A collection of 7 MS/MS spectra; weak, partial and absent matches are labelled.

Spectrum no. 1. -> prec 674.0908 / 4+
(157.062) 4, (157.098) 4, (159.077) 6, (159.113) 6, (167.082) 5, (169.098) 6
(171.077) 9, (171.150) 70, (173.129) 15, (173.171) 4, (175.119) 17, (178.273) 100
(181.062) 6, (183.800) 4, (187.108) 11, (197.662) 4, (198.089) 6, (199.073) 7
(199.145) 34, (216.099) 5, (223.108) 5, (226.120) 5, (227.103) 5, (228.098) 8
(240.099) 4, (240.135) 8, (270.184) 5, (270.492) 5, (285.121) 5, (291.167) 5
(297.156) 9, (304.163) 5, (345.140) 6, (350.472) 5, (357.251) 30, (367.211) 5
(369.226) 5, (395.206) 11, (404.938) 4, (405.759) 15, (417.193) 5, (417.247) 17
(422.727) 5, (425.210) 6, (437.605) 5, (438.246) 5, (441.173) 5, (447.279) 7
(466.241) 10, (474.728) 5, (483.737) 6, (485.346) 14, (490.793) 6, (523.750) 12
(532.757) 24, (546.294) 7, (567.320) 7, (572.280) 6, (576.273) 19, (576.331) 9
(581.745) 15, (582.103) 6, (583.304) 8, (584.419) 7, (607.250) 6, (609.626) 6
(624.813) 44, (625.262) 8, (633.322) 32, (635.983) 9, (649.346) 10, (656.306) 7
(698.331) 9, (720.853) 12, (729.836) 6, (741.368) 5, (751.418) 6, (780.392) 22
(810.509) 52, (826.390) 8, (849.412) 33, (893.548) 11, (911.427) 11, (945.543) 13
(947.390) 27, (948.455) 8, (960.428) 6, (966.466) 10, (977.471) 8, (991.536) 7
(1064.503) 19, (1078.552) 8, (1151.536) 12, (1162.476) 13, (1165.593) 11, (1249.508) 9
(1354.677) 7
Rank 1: no reliable match

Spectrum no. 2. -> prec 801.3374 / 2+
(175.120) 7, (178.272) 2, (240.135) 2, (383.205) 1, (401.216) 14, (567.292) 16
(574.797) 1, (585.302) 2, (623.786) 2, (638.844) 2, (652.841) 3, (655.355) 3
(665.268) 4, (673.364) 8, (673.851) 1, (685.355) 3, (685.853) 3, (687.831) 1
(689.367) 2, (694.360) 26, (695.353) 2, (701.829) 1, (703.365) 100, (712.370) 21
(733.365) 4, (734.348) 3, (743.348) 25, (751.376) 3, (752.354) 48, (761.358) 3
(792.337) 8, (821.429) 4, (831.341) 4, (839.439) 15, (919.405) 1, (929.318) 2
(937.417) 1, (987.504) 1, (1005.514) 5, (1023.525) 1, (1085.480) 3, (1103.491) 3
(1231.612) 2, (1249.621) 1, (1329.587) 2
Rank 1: EKSATRPS[Phospho]PS[Phospho]PER - 0.98
Calculated monoisotopic mass: 1600.6648 Da; Mass error: -2.8 ppm; Residues whose order the peaks leave open: E1-R6, P7-S8, P9-S10, P11-E12
Ions assigned:
  752.354 parent-H3PO4(2+)
  567.292 y5-H3PO4
  839.439 b8-H3PO4
  401.216 y3
  673.364 b6
  792.337 parent-H2O(2+)
  175.120 y1
  831.341 y7-H3PO4
  665.268 y5
  1103.491 b10-H3PO4
  655.355 b6-H2O
  623.786 y11-H3PO4(2+)
  240.135 b2-H2O
  1329.587 b12-H3PO4
  929.318 y7
  687.831 y12-H3PO4(2+)
  937.417 b8
  383.205 y3-H2O
  919.405 b8-H2O

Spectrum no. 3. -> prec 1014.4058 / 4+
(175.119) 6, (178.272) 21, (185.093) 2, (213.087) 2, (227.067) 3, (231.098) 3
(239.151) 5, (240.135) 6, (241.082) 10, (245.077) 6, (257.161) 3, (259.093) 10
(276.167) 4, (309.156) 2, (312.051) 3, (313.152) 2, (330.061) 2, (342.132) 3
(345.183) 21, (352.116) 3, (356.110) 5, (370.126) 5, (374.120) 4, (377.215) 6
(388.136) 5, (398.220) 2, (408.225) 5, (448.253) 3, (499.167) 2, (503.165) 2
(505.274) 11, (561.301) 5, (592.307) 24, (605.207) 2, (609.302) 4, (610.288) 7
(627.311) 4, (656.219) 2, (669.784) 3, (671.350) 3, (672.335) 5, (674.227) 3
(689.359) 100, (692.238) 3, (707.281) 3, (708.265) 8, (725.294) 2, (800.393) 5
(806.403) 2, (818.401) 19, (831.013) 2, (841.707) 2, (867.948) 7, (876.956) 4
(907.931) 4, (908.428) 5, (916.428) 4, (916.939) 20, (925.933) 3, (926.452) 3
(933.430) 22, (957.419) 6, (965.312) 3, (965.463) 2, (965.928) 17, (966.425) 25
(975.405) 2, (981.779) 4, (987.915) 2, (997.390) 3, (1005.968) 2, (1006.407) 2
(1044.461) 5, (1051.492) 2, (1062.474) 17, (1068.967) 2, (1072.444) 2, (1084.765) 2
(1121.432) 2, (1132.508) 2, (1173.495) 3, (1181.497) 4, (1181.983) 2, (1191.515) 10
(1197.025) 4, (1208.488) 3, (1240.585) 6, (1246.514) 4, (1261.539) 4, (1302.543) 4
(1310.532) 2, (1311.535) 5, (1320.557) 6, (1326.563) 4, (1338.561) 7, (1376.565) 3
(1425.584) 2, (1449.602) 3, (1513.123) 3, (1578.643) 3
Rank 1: QKS[Phospho]VSDPVEDKKEQES[Phospho]DEEEEEEEEDEPSGATTR - 0.80 / QKSVS[Phospho]DPVEDKKEQES[Phospho]DEEEEEEEEDEPSGATTR - 0.20
The doubt is over which residue is modified.
Ions assigned for the first candidate:
  689.359 y7
  592.307 y6
  933.430 y9
  345.183 y7(2+)
  818.401 y8
  1062.474 y10
  505.274 y5
  1191.515 y11
  241.082 int(EE-H2O)
  259.093 int(EE)
  708.265 b6-NH3
  240.135 b2-NH3
  377.215 y3
  175.119 y1
  245.077 int(ED)
  1320.557 y12
  800.393 y8-H2O
  356.110 int(DEE-H2O)
  239.151 b2-H2O
  1044.461 y10-H2O
  672.335 y7-NH3
  370.126 int(EEE-H2O)
  388.136 int(EEE)
  276.167 y2
  1302.543 y12-H2O
  374.120 int(DEE)
  627.311 b6-H3PO4
  448.253 y4
  1173.495 y11-H2O
  1578.643 y14
  257.161 b2
  1449.602 y13
  707.281 b6-H2O
  671.350 y7-H2O
  342.132 int(DEP)
  231.098 int(EE-CO)
  227.067 int(ED-H2O)
  987.915 b16(2+)
  213.087 int(DP)
  503.165 int(DEEE)
  313.152 int(PSGA)
  185.093 int(PS)
  725.294 b6

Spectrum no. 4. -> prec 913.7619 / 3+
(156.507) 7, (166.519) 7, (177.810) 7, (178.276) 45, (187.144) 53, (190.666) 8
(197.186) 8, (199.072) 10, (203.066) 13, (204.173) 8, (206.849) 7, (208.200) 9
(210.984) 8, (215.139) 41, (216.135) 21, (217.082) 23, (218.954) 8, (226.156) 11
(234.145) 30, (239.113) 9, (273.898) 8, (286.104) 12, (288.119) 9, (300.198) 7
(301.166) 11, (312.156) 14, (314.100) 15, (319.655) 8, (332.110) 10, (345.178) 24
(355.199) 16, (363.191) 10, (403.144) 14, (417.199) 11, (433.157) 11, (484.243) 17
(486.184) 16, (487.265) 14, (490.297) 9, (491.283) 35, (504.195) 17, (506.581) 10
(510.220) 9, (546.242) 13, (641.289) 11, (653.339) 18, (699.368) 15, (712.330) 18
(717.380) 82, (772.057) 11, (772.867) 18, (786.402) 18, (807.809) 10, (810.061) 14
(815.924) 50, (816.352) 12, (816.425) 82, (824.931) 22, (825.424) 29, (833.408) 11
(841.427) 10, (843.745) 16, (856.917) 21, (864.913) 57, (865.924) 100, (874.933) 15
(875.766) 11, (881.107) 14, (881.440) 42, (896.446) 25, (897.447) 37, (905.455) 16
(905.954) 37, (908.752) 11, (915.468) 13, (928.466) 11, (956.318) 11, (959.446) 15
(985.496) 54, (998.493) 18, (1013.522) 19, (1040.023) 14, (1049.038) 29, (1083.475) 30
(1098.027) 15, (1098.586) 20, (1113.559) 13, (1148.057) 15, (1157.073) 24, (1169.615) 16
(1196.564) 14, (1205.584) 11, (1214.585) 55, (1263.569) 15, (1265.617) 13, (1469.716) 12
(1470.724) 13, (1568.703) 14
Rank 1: ITDSEASKPKDGQDAIAQS[Phospho]PEKESK - 0.99
Calculated monoisotopic mass: 2738.2648 Da; Mass error: -0.3 ppm; Residues whose order the peaks leave open: I1-T2, D3-S4, A6-A15, A17-Q18, P20-E21, S24-K25
Ions assigned:
  717.380 y6
  985.496 y9-H3PO4
  187.144 a2
  881.440 parent-H3PO4(3+) M+1
  215.139 b2
  491.283 y4
  1083.475 y9
  234.145 y2
  345.178 y3-H2O
  216.135 y2-H2O
  1098.586 y10-H3PO4
  786.402 y7-H3PO4
  484.243 int(PEKE)
  1169.615 y11-H3PO4
  905.455 y17-H3PO4(2+)
  355.199 int(PEK)
  699.368 y6-H2O
  314.100 int(DSE-H2O)
  881.107 parent-H3PO4(3+)
  312.156 b3-H2O
  1196.564 y10
  403.144 int(DSEA)
  1470.724 y14-H3PO4 M+1
  546.242 b5
  1469.716 y14-H3PO4
  641.289 int(PKDGQD)
  433.157 int(TDSE)
  928.466 b18(2+)
  417.199 b4
  363.191 y3
  332.110 int(DSE)
  288.119 int(SEA)

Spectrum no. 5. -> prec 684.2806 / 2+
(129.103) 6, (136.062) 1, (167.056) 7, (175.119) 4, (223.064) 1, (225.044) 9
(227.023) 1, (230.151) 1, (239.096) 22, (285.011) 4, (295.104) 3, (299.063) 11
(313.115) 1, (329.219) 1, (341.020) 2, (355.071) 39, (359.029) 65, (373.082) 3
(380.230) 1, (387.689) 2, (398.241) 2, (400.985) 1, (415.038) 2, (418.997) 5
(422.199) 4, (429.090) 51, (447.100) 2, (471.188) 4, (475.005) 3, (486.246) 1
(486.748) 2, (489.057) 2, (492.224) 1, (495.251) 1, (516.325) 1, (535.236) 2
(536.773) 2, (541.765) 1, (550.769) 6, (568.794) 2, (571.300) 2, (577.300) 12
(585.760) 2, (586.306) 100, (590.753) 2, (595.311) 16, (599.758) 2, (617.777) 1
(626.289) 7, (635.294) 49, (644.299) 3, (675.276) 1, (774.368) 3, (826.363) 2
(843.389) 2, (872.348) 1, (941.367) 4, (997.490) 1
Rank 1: VTKS[Phospho]GS[Phospho]RGMER - 0.98
Calculated monoisotopic mass: 1366.5466 Da; Mass error: +0.1 ppm; Residues whose order the peaks leave open: V1-K3, G5-R7, G8-E10
Ions assigned:
  635.294 parent-H3PO4(2+)
  471.188 y8-H3PO4(2+)
  175.119 y1
  941.367 y8-H3PO4
  774.368 y7-H3PO4
  398.241 b4-H3PO4
  387.689 y7-H3PO4(2+)
  585.760 y10-H3PO4(2+)
  535.236 b5-H2O
  492.224 y4
  329.219 b3
  872.348 y7
  675.276 parent-H2O(2+)

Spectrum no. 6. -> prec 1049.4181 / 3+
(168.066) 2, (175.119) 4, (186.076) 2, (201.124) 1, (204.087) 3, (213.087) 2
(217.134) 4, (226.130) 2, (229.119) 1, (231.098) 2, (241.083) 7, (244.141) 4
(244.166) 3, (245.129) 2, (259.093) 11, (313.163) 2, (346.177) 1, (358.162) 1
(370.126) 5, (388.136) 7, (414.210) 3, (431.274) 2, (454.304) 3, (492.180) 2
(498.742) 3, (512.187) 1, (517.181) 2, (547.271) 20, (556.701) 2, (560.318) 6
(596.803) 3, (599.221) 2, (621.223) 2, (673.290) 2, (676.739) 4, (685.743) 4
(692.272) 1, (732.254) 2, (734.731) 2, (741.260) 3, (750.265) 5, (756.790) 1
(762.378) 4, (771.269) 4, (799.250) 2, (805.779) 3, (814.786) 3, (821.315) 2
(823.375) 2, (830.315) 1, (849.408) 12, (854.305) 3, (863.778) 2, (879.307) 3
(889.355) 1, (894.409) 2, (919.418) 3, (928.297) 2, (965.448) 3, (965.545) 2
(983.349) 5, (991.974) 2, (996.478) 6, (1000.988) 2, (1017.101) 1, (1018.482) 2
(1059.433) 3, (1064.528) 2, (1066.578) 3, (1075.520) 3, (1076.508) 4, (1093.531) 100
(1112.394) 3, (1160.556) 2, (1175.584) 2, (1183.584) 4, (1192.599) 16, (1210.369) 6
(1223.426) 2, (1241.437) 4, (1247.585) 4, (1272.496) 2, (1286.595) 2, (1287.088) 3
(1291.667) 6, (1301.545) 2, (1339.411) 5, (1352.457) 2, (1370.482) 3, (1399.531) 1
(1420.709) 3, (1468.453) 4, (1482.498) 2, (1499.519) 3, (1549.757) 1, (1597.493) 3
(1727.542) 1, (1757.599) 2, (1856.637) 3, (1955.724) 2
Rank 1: RSS[Phospho]TSGDT[Phospho]EEEEEEEVVPFSSDEQKR - 0.55 / RS[Phospho]STSGDT[Phospho]EEEEEEEVVPFSSDEQKR - 0.25 / RSST[Phospho]SGDT[Phospho]EEEEEEEVVPFSSDEQKR - 0.10 / RSSTS[Phospho]GDT[Phospho]EEEEEEEVVPFSSDEQKR - 0.05
The doubt is over which residue is modified.
Ions assigned for the first candidate:
  1093.531 y9
  547.271 y9(2+)
  1192.599 y10
  849.408 y7
  259.093 int(EE)
  241.083 int(EE-H2O)
  388.136 int(EEE)
  1210.369 b10
  996.478 y8
  560.318 y4
  1291.667 y11
  983.349 b9-H3PO4
  750.265 b13-H3PO4(2+)
  1339.411 b11
  370.126 int(EEE-H2O)
  1241.437 b11-H3PO4
  1468.453 b12
  771.269 b7
  175.119 y1
  1076.508 y9-NH3
  244.141 b2
  762.378 y6
  217.134 int(PF-CO)
  685.743 b12-H3PO4(2+)
  1112.394 b10-H3PO4
  879.307 b15-H3PO4(2+)
  1370.482 b12-H3PO4
  1075.520 y9-H2O
  814.786 b14-H3PO4(2+)
  854.305 b8-H3PO4
  596.803 y10(2+)
  1597.493 b13
  414.210 b4-H3PO4
  1420.709 y12
  1499.519 b13-H3PO4
  498.742 y8(2+)
  621.223 b11-H3PO4(2+)
  863.778 b14(2+)
  226.130 b2-H2O
  1757.599 b15-H3PO4
  734.731 b12(2+)
  245.129 int(PF)
  673.290 b7-H3PO4
  517.181 int(EEEE)
  431.274 y3
  313.163 b3-H3PO4
  492.180 b9-H3PO4(2+)
  799.250 b13(2+)
  599.221 b5
  556.701 b10-H3PO4(2+)
  928.297 b15(2+)
  231.098 int(EE-CO)
  229.119 int(EV)
  201.124 int(EV-CO)
  512.187 b4
  358.162 int(EEV)
  1549.757 y13

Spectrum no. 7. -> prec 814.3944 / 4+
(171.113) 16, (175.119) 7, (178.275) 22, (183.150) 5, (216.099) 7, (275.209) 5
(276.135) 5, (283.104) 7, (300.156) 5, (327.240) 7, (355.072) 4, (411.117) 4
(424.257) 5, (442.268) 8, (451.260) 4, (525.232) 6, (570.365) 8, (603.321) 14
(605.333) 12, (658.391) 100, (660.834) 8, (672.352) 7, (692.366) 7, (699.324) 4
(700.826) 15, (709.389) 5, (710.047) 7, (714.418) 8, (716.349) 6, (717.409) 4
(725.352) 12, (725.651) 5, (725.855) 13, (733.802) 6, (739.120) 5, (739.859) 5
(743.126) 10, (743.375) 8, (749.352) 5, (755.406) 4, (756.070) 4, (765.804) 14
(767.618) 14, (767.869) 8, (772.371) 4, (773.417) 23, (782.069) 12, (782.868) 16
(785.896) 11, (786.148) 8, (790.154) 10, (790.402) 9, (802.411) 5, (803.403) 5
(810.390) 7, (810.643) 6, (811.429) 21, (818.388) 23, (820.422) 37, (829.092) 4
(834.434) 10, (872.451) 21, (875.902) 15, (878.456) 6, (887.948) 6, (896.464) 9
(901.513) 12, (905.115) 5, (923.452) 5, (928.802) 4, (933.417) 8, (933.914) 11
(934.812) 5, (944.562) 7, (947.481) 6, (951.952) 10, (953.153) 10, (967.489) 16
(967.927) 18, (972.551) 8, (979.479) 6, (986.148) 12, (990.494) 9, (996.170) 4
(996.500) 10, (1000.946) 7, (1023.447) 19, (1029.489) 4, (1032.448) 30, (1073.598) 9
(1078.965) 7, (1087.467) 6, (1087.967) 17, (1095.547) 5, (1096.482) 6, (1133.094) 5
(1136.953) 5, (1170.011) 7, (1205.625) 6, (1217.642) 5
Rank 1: unknown

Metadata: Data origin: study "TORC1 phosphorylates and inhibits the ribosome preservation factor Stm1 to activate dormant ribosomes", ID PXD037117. Species listed for the study: Saccharomyces cerevisiae and Homo sapiens. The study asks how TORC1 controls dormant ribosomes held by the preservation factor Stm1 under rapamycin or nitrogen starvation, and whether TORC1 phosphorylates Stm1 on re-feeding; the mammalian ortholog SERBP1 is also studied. What were the spectra measured on? Orbitrap Fusion Lumos.